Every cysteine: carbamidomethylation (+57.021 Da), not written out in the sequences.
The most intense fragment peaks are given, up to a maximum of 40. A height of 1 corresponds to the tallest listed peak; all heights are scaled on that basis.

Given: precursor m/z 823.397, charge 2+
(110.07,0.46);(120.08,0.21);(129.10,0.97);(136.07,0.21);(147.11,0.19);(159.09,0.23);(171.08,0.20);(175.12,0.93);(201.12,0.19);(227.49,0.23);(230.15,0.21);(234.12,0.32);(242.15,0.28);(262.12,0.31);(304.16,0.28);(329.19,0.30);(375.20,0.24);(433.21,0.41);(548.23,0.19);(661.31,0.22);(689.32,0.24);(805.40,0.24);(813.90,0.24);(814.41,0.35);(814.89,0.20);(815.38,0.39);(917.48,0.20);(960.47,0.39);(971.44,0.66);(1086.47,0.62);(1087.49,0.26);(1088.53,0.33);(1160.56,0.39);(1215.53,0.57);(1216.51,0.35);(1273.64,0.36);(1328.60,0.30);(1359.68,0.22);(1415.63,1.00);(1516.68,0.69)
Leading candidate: KTSLEDFYLDEER as its M+1 isotope (confidence 0.90)
Intensity explained: 46% | Cleavages seen: 11 of 12 | Neutral mass: 1644.779 Da (M+1 peak) | Residues whose order the peaks leave open: F7-Y8
Identified fragments: 120.08 imm(F); 136.07 imm(Y); 175.12 y1; 201.12 int. SL; 230.15 b2; 304.16 y2; 433.21 y3; 548.23 y4; 661.31 y5; 971.44 y7; 1086.47 y8; 1215.53 y9; 1328.60 y10; 1415.63 y11; 1516.68 y12

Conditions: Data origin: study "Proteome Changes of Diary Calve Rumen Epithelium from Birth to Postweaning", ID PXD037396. Sampled organism(s): Bos taurus. Digested with trypsin. Spectra were acquired by HCD fragmentation; the instrument was Q Exactive HF.